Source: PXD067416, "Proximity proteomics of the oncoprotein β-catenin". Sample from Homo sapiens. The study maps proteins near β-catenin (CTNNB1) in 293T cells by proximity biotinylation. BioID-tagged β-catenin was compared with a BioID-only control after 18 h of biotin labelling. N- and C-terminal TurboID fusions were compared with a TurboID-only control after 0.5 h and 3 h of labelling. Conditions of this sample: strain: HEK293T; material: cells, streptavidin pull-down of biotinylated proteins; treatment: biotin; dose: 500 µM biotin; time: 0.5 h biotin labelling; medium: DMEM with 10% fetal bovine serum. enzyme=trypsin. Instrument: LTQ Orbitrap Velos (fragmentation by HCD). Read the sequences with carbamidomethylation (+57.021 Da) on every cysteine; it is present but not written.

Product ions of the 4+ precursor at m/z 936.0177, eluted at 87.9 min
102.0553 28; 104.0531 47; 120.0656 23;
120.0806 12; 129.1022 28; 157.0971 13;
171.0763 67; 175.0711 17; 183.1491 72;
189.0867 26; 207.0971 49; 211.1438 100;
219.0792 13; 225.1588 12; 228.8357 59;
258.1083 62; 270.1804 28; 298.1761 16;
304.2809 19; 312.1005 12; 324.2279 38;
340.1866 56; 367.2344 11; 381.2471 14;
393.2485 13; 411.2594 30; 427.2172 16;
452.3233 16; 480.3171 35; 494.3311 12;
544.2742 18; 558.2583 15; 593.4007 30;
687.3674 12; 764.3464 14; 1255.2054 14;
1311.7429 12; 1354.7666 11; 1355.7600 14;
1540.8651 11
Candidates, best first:
- VGLPLLSPEFLLTGVLKQEAKPEAFVLSPLEMSST [0.60]
Neutral mass: 3740.042 Da
Fragment ions: 120.0656 -> y1, 207.0971 -> y2, 764.3464 -> y7, 157.0971 -> b2, 270.1804 -> b3, 367.2344 -> b4, 480.3171 -> b5, 593.4007 -> b6, 102.0553 -> y1-H2O, 189.0867 -> y2-H2O, 129.1022 -> a2, 452.3233 -> a5, 298.1761 -> internal LSP, 324.2279 -> internal LPL, 340.1866 -> internal PLE, 381.2471 -> internal GLPL, 411.2594 -> internal PLLS, 427.2172 -> internal LSPE, 544.2742 -> internal PEAFV, 558.2583 -> internal PLEMS, 104.0531 -> imm M, 120.0806 -> imm F